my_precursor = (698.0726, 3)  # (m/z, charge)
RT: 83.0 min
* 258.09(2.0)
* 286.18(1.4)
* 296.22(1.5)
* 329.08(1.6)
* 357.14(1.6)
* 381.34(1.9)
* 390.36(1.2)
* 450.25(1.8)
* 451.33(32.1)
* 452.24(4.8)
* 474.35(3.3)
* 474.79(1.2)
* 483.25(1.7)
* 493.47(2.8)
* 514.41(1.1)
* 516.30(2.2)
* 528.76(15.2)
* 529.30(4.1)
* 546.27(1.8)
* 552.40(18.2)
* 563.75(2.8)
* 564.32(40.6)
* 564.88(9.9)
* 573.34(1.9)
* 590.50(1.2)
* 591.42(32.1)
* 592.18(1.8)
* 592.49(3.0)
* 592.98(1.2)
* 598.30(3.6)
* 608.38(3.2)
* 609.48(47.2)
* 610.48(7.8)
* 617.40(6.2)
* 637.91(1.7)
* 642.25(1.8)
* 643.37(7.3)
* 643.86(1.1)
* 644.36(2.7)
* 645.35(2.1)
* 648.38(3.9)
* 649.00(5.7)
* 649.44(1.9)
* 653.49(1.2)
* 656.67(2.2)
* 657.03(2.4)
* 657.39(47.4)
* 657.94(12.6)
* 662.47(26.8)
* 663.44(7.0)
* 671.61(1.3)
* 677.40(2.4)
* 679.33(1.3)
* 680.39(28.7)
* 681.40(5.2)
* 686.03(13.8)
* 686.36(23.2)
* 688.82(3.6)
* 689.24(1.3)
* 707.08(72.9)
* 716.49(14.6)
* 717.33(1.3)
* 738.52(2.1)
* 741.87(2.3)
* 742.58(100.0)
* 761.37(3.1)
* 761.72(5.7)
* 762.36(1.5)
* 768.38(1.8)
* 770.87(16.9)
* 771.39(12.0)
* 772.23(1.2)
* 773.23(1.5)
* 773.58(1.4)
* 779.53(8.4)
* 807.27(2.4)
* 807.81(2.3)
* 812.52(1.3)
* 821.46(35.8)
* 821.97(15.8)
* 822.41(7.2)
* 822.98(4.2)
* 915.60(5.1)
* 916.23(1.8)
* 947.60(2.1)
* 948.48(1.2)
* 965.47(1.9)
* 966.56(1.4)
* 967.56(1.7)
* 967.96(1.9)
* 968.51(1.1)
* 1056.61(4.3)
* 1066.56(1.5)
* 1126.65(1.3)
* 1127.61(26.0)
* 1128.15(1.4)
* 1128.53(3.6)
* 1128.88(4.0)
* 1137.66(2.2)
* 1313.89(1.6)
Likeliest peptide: [+304.2071]-GLAAVGPDAAWVAGTK[+304.2071] - very high, 99%
Formula: C83[13C]14H156N20[15N]4O26; Mass error: -0.7 ppm; Share of listed intensity explained: 71%; Cleavages seen: 10 of 15; Organism: Streptomyces formicae; Order not fixed by the main ion series: G1-A4, G6-D8
Annotated peaks:
mz,ion
742.58,b13(2+)
707.08,b12(2+)
657.39,b11(2+)
609.48,y3
564.32,b10(2+)
821.46,b15(2+)
451.33,y1
591.42,y3-18
680.39,y4
662.47,y4-18
1127.61,b10
552.40,y2
770.87,b14(2+)
528.76,b9(2+)
716.49,b5
779.53,y5
610.48,y3 M+1
617.40,b4
681.40,y4 M+1
452.24,y1 M+1
1056.61,b9
648.38,b11-18(2+)
688.82,y11(2+)
493.47,b8(2+)
738.52,y12(2+)
947.60,y6-18
717.33,b5 M+1
948.48,y6-18 M+1

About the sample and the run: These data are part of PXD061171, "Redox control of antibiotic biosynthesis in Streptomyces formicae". Source organism: Streptomyces formicae. Proteolysis was carried out with trypsin. Fragmentation: CID; instrument: Orbitrap Eclipse. The fragment scans are low resolution (about ±0.5 m/z).